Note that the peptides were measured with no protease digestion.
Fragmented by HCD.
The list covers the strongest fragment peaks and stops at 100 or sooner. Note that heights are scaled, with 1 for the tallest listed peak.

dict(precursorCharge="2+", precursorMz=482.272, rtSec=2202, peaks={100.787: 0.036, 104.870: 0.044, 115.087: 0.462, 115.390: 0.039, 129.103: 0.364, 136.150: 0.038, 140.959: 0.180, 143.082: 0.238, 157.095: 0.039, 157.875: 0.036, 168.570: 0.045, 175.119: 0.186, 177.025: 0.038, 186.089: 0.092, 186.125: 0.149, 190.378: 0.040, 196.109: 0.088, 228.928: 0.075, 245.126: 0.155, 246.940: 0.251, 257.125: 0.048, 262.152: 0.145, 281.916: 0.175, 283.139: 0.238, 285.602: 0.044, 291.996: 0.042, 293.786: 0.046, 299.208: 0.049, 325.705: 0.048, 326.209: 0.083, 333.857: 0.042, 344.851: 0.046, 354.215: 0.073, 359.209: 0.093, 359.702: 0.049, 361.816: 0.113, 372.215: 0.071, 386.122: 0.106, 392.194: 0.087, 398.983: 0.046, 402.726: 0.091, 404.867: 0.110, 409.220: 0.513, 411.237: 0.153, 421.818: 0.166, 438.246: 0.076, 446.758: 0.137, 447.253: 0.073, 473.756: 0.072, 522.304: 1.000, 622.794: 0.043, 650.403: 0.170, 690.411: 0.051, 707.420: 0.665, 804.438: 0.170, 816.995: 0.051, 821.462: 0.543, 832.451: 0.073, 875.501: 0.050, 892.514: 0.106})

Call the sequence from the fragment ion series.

The precursor at m/z 482.272, charge 2+, has a neutral mass of 962.529 Da.

In the y series, reading runs from the C-terminus and begins at water plus a proton (19.018):
y1 175.119: +156.101 = R
y2 262.152: +87.033 = S
y3 409.220: +147.068 = F
y4 522.304: +113.084 = L/I
y5 650.403: +128.099 = K
y6 707.420: +57.017 = G
y7 821.462: +114.042 = N
y8 892.514: +71.052 = A
Gap between the last y ion and the whole peptide (MH+): 71.02 = A

From a start of one proton (1.007), the b ions read from the N-terminal end:
b2 143.082: +142.075 = perhaps A + A
b3 257.125: +114.043 = N

AANGKLFSR, calculated mass 962.530 Da, is the peptide that was matched. These steps cannot tell L from I.

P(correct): 0.99
Peak labels: 115.09 a2, 143.08 b2, 175.12 y1, 186.09 internal AN, 186.13 internal GK, 245.13 y2-NH3, 257.13 b3, 262.15 y2, 299.21 internal GKL, 325.71 y5^2, 354.22 y6^2, 392.19 y3-NH3, 402.73 y7-NH3^2, 409.22 y3, 411.24 y7^2, 438.25 y8-NH3^2, 446.76 y8^2, 473.76 prec-NH3^2, 522.30 y4, 650.40 y5, 707.42 y6, 804.44 y7-NH3, 821.46 y7, 892.51 y8